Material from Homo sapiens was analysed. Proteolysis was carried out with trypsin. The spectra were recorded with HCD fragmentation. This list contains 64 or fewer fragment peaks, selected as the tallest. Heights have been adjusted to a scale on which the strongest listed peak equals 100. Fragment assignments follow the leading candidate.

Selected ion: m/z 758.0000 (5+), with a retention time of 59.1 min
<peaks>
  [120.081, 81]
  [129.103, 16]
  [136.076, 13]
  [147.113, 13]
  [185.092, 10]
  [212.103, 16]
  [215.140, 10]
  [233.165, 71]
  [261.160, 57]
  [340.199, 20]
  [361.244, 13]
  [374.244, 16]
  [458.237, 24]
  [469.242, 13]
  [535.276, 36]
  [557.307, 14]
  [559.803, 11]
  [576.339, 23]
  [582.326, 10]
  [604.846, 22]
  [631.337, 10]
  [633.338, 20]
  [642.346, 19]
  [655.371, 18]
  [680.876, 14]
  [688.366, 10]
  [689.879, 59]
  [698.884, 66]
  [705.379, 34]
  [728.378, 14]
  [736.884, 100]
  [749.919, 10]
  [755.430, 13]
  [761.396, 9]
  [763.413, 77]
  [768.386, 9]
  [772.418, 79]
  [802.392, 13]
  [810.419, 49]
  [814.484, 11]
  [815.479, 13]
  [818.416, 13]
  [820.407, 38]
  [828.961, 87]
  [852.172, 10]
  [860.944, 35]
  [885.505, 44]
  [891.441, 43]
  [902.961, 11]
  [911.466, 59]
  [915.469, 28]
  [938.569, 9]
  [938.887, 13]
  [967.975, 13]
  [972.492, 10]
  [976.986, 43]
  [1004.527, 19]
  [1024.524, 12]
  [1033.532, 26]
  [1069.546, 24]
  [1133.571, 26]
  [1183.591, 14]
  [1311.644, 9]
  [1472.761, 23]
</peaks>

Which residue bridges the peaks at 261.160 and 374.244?
With a residue mass of 113.084, leucine or isoleucine (L/I) matches the gap of 113.084.

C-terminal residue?
Lysine, written K.

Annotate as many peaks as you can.
736.884,y13++
120.081,imm F
233.165,a2
911.466,y16++
261.160,b2
810.419,y14++
891.441,y8
976.986,y17++
820.407,y7
705.379,y6
1133.571,y10
576.339,y5
1472.761,y13
340.199,int PNK
1004.527,y9
129.103,y1-H2O
374.244,b3
212.103,int PN
728.378,y13-NH3++
815.479,b7
469.242,int PNKE
361.244,y3
967.975,y17-H2O++
802.392,y7-H2O
147.113,y1
902.961,y16-NH3++
215.140,int TL
582.326,int PNKEL
631.337,y11++

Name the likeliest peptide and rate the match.
LFIVDARPAM[+15.9949]AATSFILMTTFPNKELADESQTLK
Posterior probability: 99%

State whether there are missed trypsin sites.
Total missed: 1 (after K24).

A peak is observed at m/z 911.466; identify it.
At m/z 911.466 the ion is y16++, which denotes the last 16 residues (TTFPNKELADESQTLK), charge 2+.